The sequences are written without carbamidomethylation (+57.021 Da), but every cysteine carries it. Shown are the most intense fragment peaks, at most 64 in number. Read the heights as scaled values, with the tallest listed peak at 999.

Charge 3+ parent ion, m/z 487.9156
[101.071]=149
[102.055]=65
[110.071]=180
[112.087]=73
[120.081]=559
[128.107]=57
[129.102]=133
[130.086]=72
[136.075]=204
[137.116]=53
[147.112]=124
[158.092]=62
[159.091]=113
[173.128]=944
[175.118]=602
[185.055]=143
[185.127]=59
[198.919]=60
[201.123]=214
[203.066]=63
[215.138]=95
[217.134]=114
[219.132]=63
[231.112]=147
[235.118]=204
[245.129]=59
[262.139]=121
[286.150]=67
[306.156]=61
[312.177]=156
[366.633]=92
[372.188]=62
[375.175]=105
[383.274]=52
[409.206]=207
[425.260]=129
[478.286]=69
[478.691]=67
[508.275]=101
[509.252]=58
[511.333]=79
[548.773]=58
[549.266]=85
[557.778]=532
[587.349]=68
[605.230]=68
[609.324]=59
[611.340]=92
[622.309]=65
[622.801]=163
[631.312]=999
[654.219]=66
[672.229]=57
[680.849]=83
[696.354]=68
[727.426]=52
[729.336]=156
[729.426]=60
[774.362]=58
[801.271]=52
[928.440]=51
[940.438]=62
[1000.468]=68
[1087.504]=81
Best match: TVFPSREFWHR
P(correct): 0.99
Other contenders: none found
Molecular formula: C69H96N20O16; Error: -4.3 ppm; Explained intensity: 59%
Matched peaks:
[101.071]=149 ?
[102.055]=65 Imm-E
[110.071]=180 Imm-H
[112.087]=73 Imm-R-NH3
[120.081]=559 Imm-F
[128.107]=57 ?
[129.102]=133 ?
[130.086]=72 ?
[136.075]=204 ?
[137.116]=53 ?
[147.112]=124 ?
[158.092]=62 y1-NH3
[159.091]=113 Imm-W
[173.128]=944 a2
[175.118]=602 y1
[185.055]=143 ?
[185.127]=59 ?
[198.919]=60 ?
[201.123]=214 b2
[203.066]=63 ?
[215.138]=95 ?
[217.134]=114 internal FP-CO
[219.132]=63 ?
[231.112]=147 ?
[235.118]=204 ?
[245.129]=59 internal FP
[262.139]=121 ?
[286.150]=67 internal RE
[306.156]=61 ?
[312.177]=156 y2
[366.633]=92 ?
[372.188]=62 y8 3+
[375.175]=105 ?
[383.274]=52 ?
[409.206]=207 ?
[425.260]=129 ?
[478.286]=69 ?
[478.691]=67 ?
[508.275]=101 ?
[509.252]=58 y7 2+
[511.333]=79 ?
[548.773]=58 y8-H2O 2+
[549.266]=85 y8-NH3 2+
[557.778]=532 y8 2+
[587.349]=68 ?
[605.230]=68 ?
[609.324]=59 ?
[611.340]=92 ?
[622.309]=65 y9-H2O 2+
[622.801]=163 y9-NH3 2+
[631.312]=999 y9 2+
[654.219]=66 ?
[672.229]=57 ?
[680.849]=83 y10 2+
[696.354]=68 ?
[727.426]=52 ?
[729.336]=156 ?
[729.426]=60 ?
[774.362]=58 y5
[801.271]=52 ?
[928.440]=51 ?
[940.438]=62 ?
[1000.468]=68 y7-NH3
[1087.504]=81 ?

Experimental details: Biological source: Homo sapiens. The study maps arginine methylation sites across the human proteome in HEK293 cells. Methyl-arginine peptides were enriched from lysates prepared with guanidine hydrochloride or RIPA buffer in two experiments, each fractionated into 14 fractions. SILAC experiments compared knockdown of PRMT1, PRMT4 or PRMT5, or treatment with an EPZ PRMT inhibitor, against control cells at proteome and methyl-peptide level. The digestion used trypsin. The data were collected using HCD fragmentation.